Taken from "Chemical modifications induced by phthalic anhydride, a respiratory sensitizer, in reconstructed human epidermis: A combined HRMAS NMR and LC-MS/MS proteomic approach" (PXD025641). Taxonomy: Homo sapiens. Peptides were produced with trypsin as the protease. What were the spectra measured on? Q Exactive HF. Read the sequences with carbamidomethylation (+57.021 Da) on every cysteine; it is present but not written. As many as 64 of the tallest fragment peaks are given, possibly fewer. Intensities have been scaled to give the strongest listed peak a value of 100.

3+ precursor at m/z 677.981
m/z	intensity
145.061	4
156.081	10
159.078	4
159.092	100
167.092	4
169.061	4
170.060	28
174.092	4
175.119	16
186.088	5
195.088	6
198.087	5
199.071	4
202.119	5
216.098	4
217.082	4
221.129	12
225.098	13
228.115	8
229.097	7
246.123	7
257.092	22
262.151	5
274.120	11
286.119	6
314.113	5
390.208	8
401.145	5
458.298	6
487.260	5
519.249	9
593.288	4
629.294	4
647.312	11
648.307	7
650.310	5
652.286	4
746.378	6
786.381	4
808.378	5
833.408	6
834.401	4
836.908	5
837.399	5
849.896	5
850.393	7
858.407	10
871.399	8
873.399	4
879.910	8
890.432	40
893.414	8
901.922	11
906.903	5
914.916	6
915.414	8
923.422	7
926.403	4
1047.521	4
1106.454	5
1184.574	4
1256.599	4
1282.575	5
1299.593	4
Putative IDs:
  WSGSASRNHLGSAW(+15.99)EQSR - 25%
  WSGSASRNH(+15.99)LGSAWEQSR - 10%
The fragments leave the site open.
Measured neutral mass: 2030.921 Da
Identified fragments (first sequence): 159.092 imm W; 175.119 y1; 274.120 b2; 647.312 b13-H2O^2; 519.249 y4; 915.414 y17-NH3^2 isotope; 390.208 y3; 871.399 y16-NH3^2; 879.910 y16^2; 246.123 a2; 923.422 y17^2; 914.916 y17-NH3^2; 198.087 internal GSA-H2O; 262.151 y2; 1282.575 y11-H2O; 216.098 internal GSA